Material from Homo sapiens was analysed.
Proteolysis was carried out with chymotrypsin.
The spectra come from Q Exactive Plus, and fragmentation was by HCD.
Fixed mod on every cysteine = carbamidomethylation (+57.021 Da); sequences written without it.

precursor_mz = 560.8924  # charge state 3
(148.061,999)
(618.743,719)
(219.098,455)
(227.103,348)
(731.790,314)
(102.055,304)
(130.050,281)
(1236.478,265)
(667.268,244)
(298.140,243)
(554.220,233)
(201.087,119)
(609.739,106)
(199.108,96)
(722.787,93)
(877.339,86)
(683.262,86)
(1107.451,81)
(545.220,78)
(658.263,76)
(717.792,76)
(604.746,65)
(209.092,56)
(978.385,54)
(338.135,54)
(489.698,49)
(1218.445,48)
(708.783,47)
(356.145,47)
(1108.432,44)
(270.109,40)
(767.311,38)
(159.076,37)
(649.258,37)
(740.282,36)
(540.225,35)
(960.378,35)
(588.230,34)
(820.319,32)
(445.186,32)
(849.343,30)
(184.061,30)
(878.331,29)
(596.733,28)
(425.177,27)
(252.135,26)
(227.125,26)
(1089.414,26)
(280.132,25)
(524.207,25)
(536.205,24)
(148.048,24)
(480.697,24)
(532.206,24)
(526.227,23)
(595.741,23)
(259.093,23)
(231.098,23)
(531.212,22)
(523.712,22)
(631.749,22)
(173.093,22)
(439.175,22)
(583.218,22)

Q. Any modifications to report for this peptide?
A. No.

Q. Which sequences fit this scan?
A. ASEEHEGHTEEPEAE
Match confidence: 98%
Also possible: nothing close

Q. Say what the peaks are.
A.
148.061 y1
618.743 b11²⁺
219.098 y2
227.103 int(EP)
731.790 b13²⁺
102.055 immonium E
130.050 y1-H2O
1236.478 b11
667.268 b12²⁺
298.140 int(PEA)
554.220 b5
201.087 y2-H2O
609.739 b11-H2O²⁺
199.108 int(EP-CO)
722.787 b13-H2O²⁺
877.339 b8
683.262 b6
545.220 b10-H2O²⁺
658.263 b12-H2O²⁺
209.092 int(EP-H2O)
978.385 b9
338.135 int(EEP-H2O)
489.698 b9²⁺
356.145 int(EEP)
270.109 b3-H2O
767.311 b14²⁺
159.076 b2
740.282 b7
960.378 b9-H2O
849.343 a8
425.177 int(EGHT)
1089.414 b10-H2O
280.132 int(PEA-H2O)
536.205 b5-H2O
480.697 b9-H2O²⁺
526.227 a5
259.093 int(EE)
231.098 int(TE)
439.175 b8²⁺